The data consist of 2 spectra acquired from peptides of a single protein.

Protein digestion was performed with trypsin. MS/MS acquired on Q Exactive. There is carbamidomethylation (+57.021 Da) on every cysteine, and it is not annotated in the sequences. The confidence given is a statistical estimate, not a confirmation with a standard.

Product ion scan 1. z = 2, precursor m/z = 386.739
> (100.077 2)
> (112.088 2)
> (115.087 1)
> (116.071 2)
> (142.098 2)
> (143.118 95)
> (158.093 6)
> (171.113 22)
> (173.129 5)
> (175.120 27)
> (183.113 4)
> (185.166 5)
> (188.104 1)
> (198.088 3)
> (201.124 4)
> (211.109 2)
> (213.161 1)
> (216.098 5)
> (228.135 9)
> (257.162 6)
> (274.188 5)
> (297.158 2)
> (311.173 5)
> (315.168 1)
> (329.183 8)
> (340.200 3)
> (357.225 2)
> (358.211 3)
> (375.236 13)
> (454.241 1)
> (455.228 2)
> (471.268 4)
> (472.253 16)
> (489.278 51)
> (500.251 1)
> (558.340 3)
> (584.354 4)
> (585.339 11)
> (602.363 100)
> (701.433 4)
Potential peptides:
* AVLNTVR	99%
Peak labels:
> (100.077 2) unknown
> (112.088 2) imm. R-NH3
> (115.087 1) unknown
> (116.071 2) unknown
> (142.098 2) unknown
> (143.118 95) a2
> (158.093 6) y1-NH3
> (171.113 22) b2
> (173.129 5) int(TV-CO)
> (175.120 27) y1
> (183.113 4) int(TV-H2O)
> (185.166 5) int(VL-CO)
> (188.104 1) int(NT-CO)
> (198.088 3) int(NT-H2O)
> (201.124 4) int(TV)
> (211.109 2) unknown
> (213.161 1) int(VL)
> (216.098 5) int(NT)
> (228.135 9) int(LN)
> (257.162 6) y2-NH3
> (274.188 5) y2
> (297.158 2) int(NTV-H2O)
> (311.173 5) int(LNT-H2O)
> (315.168 1) int(NTV)
> (329.183 8) int(LNT)
> (340.200 3) unknown
> (357.225 2) y3-H2O
> (358.211 3) y3-NH3
> (375.236 13) y3
> (454.241 1) unknown
> (455.228 2) unknown
> (471.268 4) y4-H2O
> (472.253 16) y4-NH3
> (489.278 51) y4
> (500.251 1) unknown
> (558.340 3) unknown
> (584.354 4) y5-H2O
> (585.339 11) y5-NH3
> (602.363 100) y5
> (701.433 4) y6

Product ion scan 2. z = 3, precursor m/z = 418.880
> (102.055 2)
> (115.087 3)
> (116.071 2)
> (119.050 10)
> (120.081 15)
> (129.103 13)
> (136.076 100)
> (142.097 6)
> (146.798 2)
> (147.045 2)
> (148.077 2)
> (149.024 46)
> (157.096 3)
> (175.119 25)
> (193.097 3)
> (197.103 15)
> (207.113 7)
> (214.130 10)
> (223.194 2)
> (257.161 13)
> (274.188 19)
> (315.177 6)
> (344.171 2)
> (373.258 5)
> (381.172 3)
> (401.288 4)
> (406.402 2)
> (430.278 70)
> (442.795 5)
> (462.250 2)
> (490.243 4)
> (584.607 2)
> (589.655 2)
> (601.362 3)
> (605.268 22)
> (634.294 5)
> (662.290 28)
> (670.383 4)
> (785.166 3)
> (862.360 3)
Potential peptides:
* GRFEDGYGVVR	99%
Peak labels:
> (102.055 2) imm. E
> (115.087 3) unknown
> (116.071 2) unknown
> (119.050 10) unknown
> (120.081 15) imm. F
> (129.103 13) int(GV-CO)
> (136.076 100) imm. Y
> (142.097 6) unknown
> (146.798 2) unknown
> (147.045 2) unknown
> (148.077 2) unknown
> (149.024 46) unknown
> (157.096 3) int(GV)
> (175.119 25) y1
> (193.097 3) unknown
> (197.103 15) b2-NH3
> (207.113 7) unknown
> (214.130 10) b2
> (223.194 2) unknown
> (257.161 13) y2-NH3
> (274.188 19) y2
> (315.177 6) unknown
> (344.171 2) b3-NH3
> (373.258 5) y3
> (381.172 3) unknown
> (401.288 4) unknown
> (406.402 2) unknown
> (430.278 70) y4
> (442.795 5) unknown
> (462.250 2) a4
> (490.243 4) b4
> (584.607 2) unknown
> (589.655 2) unknown
> (601.362 3) unknown
> (605.268 22) b5
> (634.294 5) a6
> (662.290 28) b6
> (670.383 4) unknown
> (785.166 3) unknown
> (862.360 3) unknown

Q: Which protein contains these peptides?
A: Flagellar filament outer layer protein (HMPREF9195_02104, A0AA87TE87, Treponema medium).

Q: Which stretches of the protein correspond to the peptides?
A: GRFEDGYGVVR (167-177), AVLNTVR (286-292).

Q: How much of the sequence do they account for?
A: 5%, that is 18 of 355 residues.